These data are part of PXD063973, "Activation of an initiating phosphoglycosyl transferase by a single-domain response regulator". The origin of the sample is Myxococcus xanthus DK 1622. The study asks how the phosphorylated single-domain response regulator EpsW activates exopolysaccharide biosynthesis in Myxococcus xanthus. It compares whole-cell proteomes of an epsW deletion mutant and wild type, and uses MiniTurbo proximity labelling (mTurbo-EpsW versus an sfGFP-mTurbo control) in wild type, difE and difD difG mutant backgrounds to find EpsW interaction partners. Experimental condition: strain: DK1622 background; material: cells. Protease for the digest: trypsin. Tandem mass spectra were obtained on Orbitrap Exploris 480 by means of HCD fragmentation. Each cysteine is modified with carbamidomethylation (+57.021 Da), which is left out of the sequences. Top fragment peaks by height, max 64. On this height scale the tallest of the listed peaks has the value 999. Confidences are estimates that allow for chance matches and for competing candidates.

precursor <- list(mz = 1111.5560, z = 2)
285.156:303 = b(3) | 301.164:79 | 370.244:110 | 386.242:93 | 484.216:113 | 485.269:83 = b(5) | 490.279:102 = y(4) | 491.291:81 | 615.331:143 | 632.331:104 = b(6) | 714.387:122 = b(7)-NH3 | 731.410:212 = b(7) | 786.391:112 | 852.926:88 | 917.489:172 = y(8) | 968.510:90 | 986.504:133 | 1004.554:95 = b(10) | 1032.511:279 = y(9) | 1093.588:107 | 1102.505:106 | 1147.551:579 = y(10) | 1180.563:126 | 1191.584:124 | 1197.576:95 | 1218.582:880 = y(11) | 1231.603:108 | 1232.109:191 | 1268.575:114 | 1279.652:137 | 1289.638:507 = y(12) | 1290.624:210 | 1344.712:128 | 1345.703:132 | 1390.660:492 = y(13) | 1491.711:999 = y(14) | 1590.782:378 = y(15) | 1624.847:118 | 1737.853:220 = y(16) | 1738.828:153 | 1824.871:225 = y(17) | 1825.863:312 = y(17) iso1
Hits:
1. GLNISFVTTAAN[Deamidated]DEQGLALMR - confident, 99%
Modifications: deamidation on N12; Elemental formula: C95H156N26O33S; Calculated monoisotopic mass: 2221.1049 Da; Mass error: -3.3 ppm; Cleavages seen: 12 of 20; From protein: Large ribosomal subunit protein uL5 (rplE, Q1D763); Species: Myxococcus xanthus; Observed mass: 2221.097 Da